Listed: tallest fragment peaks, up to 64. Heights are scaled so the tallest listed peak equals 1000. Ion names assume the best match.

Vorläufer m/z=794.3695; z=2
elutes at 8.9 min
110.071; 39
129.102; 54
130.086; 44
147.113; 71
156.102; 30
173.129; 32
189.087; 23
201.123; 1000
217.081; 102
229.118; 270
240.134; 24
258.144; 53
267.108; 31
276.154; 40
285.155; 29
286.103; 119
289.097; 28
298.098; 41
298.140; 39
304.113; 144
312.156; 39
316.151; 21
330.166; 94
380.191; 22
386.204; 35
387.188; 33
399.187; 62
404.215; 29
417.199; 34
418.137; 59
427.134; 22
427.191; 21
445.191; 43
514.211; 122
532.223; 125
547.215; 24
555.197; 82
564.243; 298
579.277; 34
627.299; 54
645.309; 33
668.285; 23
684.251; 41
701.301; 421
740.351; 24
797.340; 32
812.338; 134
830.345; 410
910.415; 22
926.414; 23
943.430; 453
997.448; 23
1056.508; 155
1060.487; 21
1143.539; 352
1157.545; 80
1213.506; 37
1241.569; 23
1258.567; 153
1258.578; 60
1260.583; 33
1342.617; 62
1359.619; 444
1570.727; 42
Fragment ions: 110.07: H immonium, 129.10: y1-H2O, 130.09: y1-NH3, 147.11: y1, 189.09: TD-CO internal, 201.12: a2, 217.08: TD internal, 229.12: b2, 258.14: y2-H2O, 267.11: EH internal, 276.15: y2, 286.10: TDS-H2O internal, 289.10: C(+57.02)Q internal, 298.10: HC(+57.02) internal, 298.14: DSL-H2O internal, 304.11: TDS internal, 312.16: b3-H2O, 316.15: DSL internal, 330.17: b3, 380.19: IEH internal, 386.20: y3-H2O, 387.19: y3-NH3, 404.22: y3, 417.20: a4, 418.14: C(+57.02)QE internal, 445.19: b4, 514.21: b5-H2O, 532.22: b5, 547.22: y4-NH3, 555.20: EHC(+57.02)Q internal, 564.24: y4, 627.30: b6-H2O, 645.31: b6, 701.30: y5, 812.34: y6-H2O, 830.35: y6, 943.43: y7, 1056.51: y8, 1143.54: y9, 1258.58: y10, 1359.62: y11
Suggested sequence: DITDSLIEHC(+57.02)QEK, 0.99
PTMs: carbamidomethylation on C10
Formula: C65H106N18O26S
Monoisotopic mass: 1586.7246 Da
Mass error: -0.1 ppm
Share of listed intensity explained: 86%
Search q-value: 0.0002
Observed mass: 1586.724 Da
Order taken from the database: D1-I2

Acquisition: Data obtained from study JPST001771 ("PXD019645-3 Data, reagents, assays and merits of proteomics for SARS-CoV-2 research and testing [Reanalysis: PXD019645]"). Peptides were produced with trypsin as the protease. MS/MS acquired on Orbitrap Fusion Lumos.